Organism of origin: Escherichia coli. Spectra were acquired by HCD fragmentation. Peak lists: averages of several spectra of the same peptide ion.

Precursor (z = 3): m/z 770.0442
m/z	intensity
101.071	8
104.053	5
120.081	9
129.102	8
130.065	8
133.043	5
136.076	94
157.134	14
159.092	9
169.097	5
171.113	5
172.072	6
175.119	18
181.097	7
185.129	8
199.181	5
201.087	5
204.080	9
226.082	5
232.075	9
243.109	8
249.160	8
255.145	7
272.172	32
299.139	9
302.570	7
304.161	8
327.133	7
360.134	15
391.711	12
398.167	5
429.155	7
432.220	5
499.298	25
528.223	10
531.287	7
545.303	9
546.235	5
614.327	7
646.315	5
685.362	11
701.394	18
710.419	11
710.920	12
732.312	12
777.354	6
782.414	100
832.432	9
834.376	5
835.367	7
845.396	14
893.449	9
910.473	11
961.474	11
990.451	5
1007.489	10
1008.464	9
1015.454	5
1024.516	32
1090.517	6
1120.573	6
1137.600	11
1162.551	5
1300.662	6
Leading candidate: C(cam)AQSVWIYYLNQPADNIPR
Confidence: 99%
Other possibilities: none in contention
Elemental formula: C104H154N28O30S
Monoisotopic mass: 2307.1106 Da
Explained intensity: 70%
Bonds covered: 15 of 18
Order not fixed by the main ion series: C1-A2, S4-V5, N16-I17
Peak annotations: 782.414 [y7+], 136.076 [imm(Y)], 1024.516 [y9+], 272.172 [y2+], 499.298 [y4+], 175.119 [y1+], 360.134 [b3+], 845.396 [b7+], 732.312 [b6+], 391.711 [y7++], 685.362 [y6+], 1137.600 [y10+], 910.473 [y8+], 528.223 [b5-H2O+], 1007.489 [y9-NH3+], 232.075 [b2+], 204.080 [a2+], 893.449 [y8-NH3+], 1008.464 [b8+], 299.139 [int(YY-CO)], 159.092 [imm(W)], 243.109 [int(NQ)], 101.071 [imm(Q)], 614.327 [y5+], 429.155 [b4-H2O+], 327.133 [int(YY)], 255.145 [y2-NH3+], 1300.662 [y11+], 1120.573 [y10-NH3+], 398.167 [int(PADN)], 990.451 [b8-H2O+], 133.043 [a1+], 169.097 [int(PA)], 546.235 [b5+]